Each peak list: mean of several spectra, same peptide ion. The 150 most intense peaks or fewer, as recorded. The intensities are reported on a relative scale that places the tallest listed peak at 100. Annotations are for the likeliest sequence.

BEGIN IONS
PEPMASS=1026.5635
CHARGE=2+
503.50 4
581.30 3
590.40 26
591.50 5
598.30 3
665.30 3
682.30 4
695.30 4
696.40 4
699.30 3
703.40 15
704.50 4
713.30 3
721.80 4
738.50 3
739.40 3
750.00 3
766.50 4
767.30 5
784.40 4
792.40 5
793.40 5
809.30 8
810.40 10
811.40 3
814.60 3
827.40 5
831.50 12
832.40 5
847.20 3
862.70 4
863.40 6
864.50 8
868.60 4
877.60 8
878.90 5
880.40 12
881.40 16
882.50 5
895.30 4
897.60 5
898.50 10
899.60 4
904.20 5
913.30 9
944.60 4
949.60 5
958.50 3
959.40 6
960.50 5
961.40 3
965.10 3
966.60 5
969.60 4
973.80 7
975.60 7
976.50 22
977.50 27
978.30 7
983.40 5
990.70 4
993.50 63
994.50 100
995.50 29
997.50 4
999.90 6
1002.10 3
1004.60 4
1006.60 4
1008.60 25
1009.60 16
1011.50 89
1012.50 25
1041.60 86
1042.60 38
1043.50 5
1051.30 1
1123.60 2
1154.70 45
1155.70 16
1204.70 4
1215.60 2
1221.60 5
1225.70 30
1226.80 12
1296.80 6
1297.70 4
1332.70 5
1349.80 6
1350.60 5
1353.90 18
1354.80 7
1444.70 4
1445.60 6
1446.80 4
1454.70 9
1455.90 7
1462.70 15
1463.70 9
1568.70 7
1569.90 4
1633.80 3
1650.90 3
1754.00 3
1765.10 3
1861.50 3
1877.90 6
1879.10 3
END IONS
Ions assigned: 581.30 -> b6-17 | 590.40 -> y5 | 591.50 -> y5+i | 598.30 -> b6 | 682.30 -> b7-17 | 699.30 -> b7 | 703.40 -> y6 | 704.50 -> y6+i | 809.30 -> b9-18 | 810.40 -> b9-17 | 811.40 -> b9-17+i | 827.40 -> b9 | 831.50 -> y7 | 832.40 -> y7+i | 880.40 -> b10-18 | 881.40 -> b10-17 | 882.50 -> b10-17+i | 898.50 -> b10 | 899.60 -> b10+i | 913.30 -> y18^2 | 944.60 -> y8 | 993.50 -> b11-18 | 994.50 -> b11-17 | 995.50 -> b11-17+i | 1011.50 -> b11 | 1012.50 -> b11+i | 1041.60 -> y9 | 1042.60 -> y9+i | 1154.70 -> y10 | 1155.70 -> y10+i | 1204.70 -> b13-17 | 1221.60 -> b13 | 1225.70 -> y11 | 1226.80 -> y11+i | 1296.80 -> y12 | 1297.70 -> y12+i | 1332.70 -> b14-17 | 1349.80 -> b14 | 1353.90 -> y13 | 1354.80 -> y13+i | 1444.70 -> b15-18 | 1454.70 -> y14 | 1462.70 -> b15 | 1463.70 -> b15+i | 1633.80 -> b17-17 | 1650.90 -> b17 | 1754.00 -> y17
Candidate peptides:
1. NLAGQNTGAAIPLQISTNLR [0.99]
Mods: none; Molecular formula: C87H150N28O29; Matched intensity: 70%; Bond coverage: 13 of 19; Source protein: Protein transport protein sec24 (sec24, Q9UUI5); Protein positions: 707-726; Organism: Schizosaccharomyces pombe

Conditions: The sample analysed here came from Schizosaccharomyces pombe. The method of fragmentation was CID. Fragments were measured at unit resolution, so match them within 0.5 m/z.